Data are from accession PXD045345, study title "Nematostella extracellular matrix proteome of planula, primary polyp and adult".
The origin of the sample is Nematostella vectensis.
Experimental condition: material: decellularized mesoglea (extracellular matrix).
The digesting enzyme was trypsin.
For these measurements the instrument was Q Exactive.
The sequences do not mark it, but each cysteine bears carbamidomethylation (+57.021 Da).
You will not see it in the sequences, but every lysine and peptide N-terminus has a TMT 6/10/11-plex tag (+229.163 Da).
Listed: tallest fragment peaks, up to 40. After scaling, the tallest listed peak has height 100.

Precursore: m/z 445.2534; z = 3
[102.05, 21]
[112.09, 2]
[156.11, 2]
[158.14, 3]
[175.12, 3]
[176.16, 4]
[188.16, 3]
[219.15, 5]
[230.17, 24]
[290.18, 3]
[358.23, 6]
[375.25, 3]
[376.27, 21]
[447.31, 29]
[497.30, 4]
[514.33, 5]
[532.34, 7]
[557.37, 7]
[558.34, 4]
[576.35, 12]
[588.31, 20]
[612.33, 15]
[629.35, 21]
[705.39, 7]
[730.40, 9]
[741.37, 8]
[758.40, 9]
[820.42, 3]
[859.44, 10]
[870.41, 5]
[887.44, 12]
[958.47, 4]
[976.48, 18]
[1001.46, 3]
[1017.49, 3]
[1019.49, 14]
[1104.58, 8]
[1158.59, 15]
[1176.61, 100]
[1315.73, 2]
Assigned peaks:
- y1 +K, 376.27
- y2 +A, 447.31
- y3 +E, 576.35
- y4 +E, 705.39
- y5 +D, 820.42
- b1 +Q, 358.23
- b2 +R, 514.33
- b3 +D, 629.35
- b4 +E, 758.40
- b5 +E, 887.44
- b6 +A, 958.47
- y3-H2O, 558.34
- b2-NH3, 497.30
- b3-NH3, 612.33
- b4-NH3, 741.37
- b5-NH3, 870.41
- a4, 730.40
- a5, 859.44
- imm. E, 102.05
- imm. R-NH3, 112.09
- whole tag, 230.17
Peptide candidates:
* QRDEEAK - 99%
Molecular formula: C50[13C]8H98N14[15N]2O19 | Precursor error: -1.5 ppm | Bonds covered: 6 of 6 | Organism: Nematostella vectensis | Precursor neutral mass: 1332.738 Da